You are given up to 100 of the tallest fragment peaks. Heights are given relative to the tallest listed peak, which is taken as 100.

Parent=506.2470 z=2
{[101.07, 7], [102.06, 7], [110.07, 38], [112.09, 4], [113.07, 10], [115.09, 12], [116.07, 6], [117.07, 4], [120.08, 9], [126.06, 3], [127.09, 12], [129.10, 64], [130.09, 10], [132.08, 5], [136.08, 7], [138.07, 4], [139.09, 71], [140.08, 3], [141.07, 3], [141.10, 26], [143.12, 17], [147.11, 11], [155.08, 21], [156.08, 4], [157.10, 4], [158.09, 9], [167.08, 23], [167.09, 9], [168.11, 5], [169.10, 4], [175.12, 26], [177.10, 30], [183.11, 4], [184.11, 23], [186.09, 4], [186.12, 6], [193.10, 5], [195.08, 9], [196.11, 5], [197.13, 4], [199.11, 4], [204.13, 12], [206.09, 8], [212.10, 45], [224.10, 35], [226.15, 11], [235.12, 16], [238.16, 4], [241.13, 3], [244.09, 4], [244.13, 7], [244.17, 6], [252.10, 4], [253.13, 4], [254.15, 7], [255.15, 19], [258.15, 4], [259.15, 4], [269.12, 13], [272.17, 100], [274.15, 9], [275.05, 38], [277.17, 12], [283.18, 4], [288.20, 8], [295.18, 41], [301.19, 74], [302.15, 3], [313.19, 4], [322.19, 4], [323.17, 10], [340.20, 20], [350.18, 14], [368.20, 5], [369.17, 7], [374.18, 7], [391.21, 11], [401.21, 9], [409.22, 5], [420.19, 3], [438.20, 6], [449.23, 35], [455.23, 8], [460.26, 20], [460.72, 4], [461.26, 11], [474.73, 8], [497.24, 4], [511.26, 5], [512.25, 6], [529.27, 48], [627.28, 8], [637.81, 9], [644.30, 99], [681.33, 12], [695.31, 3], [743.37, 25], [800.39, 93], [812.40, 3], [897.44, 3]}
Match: (cam)-GPGVDQEPR
Reliability: fair
Peak labels: 101.07: immonium Q, 102.06: immonium E, 112.09: immonium R-NH3, 158.09: y1-NH3, 175.12: y1, 184.11: a2, 212.10: b2, 241.13: a3, 254.15: int. PGV, 255.15: y2-NH3, 269.12: b3, 272.17: y2, 340.20: a4, 350.18: b4-H2O, 368.20: b4, 369.17: int. PGVD, 401.21: y3, 449.23: y8++, 497.24: prec-H2O++, 511.26: y4-H2O, 512.25: y4-NH3, 529.27: y4, 627.28: y5-NH3, 644.30: y5, 743.37: y6, 800.39: y7, 897.44: y8

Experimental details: The sample originates from Homo sapiens. Sample conditions: material: skin stratum corneum (tape strip); clinical group: actinic keratosis lesion. Protein cleavage by trypsin. Instrument and fragmentation method: Q Exactive, HCD.